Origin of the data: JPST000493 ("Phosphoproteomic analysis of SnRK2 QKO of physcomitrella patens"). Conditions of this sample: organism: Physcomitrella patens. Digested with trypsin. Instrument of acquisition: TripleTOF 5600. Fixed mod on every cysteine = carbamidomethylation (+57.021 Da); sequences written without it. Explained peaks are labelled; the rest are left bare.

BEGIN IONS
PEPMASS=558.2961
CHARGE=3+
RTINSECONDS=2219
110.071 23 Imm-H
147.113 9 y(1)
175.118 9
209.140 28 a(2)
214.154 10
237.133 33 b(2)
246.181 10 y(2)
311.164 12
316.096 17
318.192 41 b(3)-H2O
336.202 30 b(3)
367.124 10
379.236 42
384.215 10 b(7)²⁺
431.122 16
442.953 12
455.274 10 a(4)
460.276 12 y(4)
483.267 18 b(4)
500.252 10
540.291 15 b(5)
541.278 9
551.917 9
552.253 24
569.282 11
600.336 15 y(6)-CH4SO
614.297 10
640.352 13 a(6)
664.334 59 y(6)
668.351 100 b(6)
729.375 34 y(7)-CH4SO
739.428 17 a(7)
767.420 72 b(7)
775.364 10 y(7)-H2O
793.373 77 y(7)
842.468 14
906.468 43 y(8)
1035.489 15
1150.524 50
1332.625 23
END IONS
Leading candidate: HVVFGQVIEGM(+15.99)DVVK
How sure: 0.99
Runners-up: n/a
Modified residues: oxidation on M11
Calculated monoisotopic mass: 1671.8654 Da
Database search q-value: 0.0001
Precursor neutral mass: 1671.866 Da